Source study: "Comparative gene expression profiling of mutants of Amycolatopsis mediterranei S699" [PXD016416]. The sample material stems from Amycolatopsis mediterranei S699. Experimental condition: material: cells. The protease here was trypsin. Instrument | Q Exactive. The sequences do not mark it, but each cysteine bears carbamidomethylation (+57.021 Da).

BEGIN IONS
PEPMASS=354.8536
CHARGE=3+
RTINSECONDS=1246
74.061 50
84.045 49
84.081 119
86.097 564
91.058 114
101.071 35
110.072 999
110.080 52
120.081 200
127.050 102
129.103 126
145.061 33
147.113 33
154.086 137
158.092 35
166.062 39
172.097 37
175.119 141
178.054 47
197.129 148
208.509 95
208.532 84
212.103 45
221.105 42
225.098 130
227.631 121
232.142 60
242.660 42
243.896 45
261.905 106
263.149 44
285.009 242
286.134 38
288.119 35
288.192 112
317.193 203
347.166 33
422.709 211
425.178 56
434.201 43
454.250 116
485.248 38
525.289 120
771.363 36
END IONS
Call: HSEAIAHAAR (99%)
PTMs: none
Chemical formula: C44H71N17O14
Monoisotopic mass: 1061.5366 Da
Explained intensity: 51%
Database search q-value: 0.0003
From protein: Uncharacterized protein (RAM_00890, A0A9R0NQB4)
Stretches of unproven order: H1-S2, E3-A4
Ions assigned: y1 = 175.119, y3 = 317.193, y4 = 454.250, y4++ = 227.631, y5 = 525.289, y5++ = 263.149, b2 = 225.098, b4 = 425.178, y1-NH3 = 158.092, internal SEA = 288.119, Imm-E-H2O = 84.045, Imm-L/I = 86.097, Imm-H = 110.072